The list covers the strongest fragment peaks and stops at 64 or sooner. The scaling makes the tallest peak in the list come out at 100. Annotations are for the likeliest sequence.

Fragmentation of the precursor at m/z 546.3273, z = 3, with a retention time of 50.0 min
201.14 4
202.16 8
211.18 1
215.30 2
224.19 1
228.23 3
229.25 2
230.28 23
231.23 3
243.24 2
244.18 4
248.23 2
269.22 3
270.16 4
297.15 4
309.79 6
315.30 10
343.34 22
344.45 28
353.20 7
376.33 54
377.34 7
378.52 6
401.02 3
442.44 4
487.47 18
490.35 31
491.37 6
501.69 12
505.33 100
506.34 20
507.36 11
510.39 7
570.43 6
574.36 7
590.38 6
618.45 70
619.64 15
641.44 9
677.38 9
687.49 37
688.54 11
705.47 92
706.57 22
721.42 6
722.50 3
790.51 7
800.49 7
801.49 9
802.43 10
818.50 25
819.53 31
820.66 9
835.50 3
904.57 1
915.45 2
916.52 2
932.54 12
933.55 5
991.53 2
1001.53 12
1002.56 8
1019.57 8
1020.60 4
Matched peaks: {"376.33": "y1 +K(tmt)", "505.33": "y2 +E", "819.53": "y5 +NSL", "574.36": "y8++ +QSL", "343.34": "b1 +(tmt)-L", "490.35": "b2 +F", "818.50": "b5 +QSL", "800.49": "b5-H2O", "315.30": "a1", "590.38": "a3", "677.38": "a4", "618.45": "y3 or b3", "687.49": "b4-H2O or y4-H2O", "705.47": "y4 or b4", "801.49": "y5-H2O or b5-NH3", "932.54": "b6 or y6", "1001.53": "b7-H2O or y7-H2O", "1019.57": "b7 or y7", "377.34": "y1 isotope", "491.37": "b2 isotope", "506.34": "y2 isotope", "820.66": "y5 isotope"}
Likeliest peptide: (tmt)-LFQSLNSLEK(tmt) (99%)
PTMs: a TMT 6/10/11-plex tag on the N-terminus and a TMT 6/10/11-plex tag on K10
Molecular formula: C69[13C]8H127N15[15N]2O21
Calculated mass: 1635.9602 Da
Precursor mass error: -0.0 ppm
Explained intensity: 67%
Bonds covered: 5 of 9
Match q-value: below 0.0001
From protein: Alpha-mannosidase 2 (Man2a1, P27046)
Position in protein: 587-596

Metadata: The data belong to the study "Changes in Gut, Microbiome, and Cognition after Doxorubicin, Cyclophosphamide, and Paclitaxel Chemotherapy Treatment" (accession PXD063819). The sample originates from Mus musculus. Proteins were cut into peptides with trypsin. The measurements were made on Orbitrap Eclipse. Low-resolution MS/MS; allow 0.5 m/z on fragment masses.